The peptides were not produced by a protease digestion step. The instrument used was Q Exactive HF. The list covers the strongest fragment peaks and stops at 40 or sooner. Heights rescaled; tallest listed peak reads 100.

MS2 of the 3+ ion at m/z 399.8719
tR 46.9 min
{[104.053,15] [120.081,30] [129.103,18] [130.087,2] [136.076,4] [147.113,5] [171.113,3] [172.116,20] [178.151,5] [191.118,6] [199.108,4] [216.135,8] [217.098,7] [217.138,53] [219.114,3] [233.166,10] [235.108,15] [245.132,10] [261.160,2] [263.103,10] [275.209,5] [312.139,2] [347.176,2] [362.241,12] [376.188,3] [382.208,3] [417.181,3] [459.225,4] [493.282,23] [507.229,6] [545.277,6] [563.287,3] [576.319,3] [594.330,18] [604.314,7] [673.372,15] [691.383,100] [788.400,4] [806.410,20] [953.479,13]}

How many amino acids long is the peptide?
The peptide is 10 residues long.

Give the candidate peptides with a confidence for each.
#1 MIFDPTMSKK (99%)

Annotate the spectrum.
104.053,M immonium
120.081,F immonium
129.103,y_1-H2O
130.087,y_1-NH3
147.113,y_1
171.113,PT-CO internal
199.108,PT internal
216.135,SK internal
217.138,a_2
233.166,IF-CO internal
235.108,FD-CO internal
245.132,b_2
261.160,IF internal
263.103,FD internal
275.209,y_2
347.176,MSK internal
362.241,y_3
376.188,IFD internal
417.181,PTMS internal
493.282,y_4
507.229,b_4
545.277,PTMSK internal
576.319,y_5-H2O
594.330,y_5
673.372,y_6-H2O
691.383,y_6
788.400,y_7-H2O
806.410,y_7
953.479,y_8

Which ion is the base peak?
For m/z 691.383, the assignment is y_6: the last 6 residues (PTMSKK), charge 1+.

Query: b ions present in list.
b2 and b4.

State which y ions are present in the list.
y1, y2, y3, y4, y5, y6, y7 and y8.

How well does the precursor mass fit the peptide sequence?
The calculated value is m/z 399.8717, and the resulting error is +0.4 ppm.